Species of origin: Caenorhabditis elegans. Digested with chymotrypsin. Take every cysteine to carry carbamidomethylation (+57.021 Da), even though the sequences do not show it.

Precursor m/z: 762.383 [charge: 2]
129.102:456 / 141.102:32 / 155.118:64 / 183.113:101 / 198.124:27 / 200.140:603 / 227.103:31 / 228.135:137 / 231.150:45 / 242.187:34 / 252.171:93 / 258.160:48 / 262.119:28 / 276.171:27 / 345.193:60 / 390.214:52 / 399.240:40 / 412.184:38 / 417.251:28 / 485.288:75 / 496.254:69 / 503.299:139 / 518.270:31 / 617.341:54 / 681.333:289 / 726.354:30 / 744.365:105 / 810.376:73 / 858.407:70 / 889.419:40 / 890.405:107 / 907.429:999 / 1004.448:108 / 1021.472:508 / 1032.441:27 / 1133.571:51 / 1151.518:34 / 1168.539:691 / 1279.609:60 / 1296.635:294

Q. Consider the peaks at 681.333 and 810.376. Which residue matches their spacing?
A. Subtraction gives 129.043, which matches the residue mass of glutamate (E) (129.043).

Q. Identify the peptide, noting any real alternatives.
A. NIKFNPEGQSARY
Probability correct: 0.99

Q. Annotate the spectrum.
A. 496.254 (y4), 681.333 (y6), 810.376 (y7), 907.429 (y8), 1021.472 (y9), 1168.539 (y10), 1296.635 (y11), 228.135 (b2), 503.299 (b4), 617.341 (b5), 889.419 (y8-H2O), 890.405 (y8-NH3), 1004.448 (y9-NH3), 1151.518 (y10-NH3), 1279.609 (y11-NH3), 485.288 (b4-H2O), 200.140 (a2), 227.103 (int(PE)), 242.187 (int(IK)), 262.119 (int(FN)), 276.171 (int(KF)), 390.214 (int(KFN)), 412.184 (int(PEGQ))

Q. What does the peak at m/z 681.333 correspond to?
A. m/z 681.333: y6, the last 6 residues (GQSARY), charge 1+.

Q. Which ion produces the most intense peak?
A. The m/z 907.429 peak is y8, meaning the last 8 residues (PEGQSARY), charge 1+.

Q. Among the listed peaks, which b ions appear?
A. b2, b4 and b5.

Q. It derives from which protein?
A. LAMP family protein lmp-1 (lmp-1, Q11117), residues 82 to 94.